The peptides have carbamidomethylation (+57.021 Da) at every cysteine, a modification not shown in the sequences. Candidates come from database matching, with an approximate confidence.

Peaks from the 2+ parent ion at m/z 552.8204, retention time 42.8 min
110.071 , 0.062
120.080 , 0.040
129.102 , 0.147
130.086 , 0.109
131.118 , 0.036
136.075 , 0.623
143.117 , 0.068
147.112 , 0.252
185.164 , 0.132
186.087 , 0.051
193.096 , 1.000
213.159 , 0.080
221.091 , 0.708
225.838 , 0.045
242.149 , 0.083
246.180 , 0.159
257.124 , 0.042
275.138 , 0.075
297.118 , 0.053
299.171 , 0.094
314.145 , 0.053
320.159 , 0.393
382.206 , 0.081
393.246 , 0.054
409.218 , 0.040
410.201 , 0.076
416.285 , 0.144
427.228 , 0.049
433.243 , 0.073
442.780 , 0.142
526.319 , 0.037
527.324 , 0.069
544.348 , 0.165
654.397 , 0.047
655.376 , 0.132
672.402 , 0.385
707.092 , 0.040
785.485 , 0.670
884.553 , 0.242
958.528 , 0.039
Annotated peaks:
ion	m/z
a2	193.10
b2	221.09
y7	785.49
Imm-Y	136.08
b3	320.16
y6	672.40
y1	147.11
y8	884.55
y5	544.35
y2	246.18
y1-H2O	129.10
y4	416.29
y8 2+	442.78
y6-NH3	655.38
int VL-CO	185.16
y1-NH3	130.09
int QGI	299.17
int LQ	242.15
int VL	213.16
b4	433.24
y7 2+	393.25
int QQG	314.15
int QG	186.09
int LQQG	427.23
int QQ	257.12
b9	958.53
Top hit: GYVLQQGIVK (0.99)
Calculated monoisotopic mass: 1103.6339 Da
Intensity explained: 89%
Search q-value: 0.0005
Peptide ends: one end was not made by the enzyme
Order taken from the database: G1-Y2, G7-I8

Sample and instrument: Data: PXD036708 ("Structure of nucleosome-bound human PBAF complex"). Biological source: Homo sapiens. The sample: strain: Expi293F; material: purified recombinant PBAF complex bound to acetylated nucleosome; treatment: DSS cross-linking with ADP-BeF3. Digestion enzyme: trypsin. MS/MS on Q Exactive, fragmentation by HCD.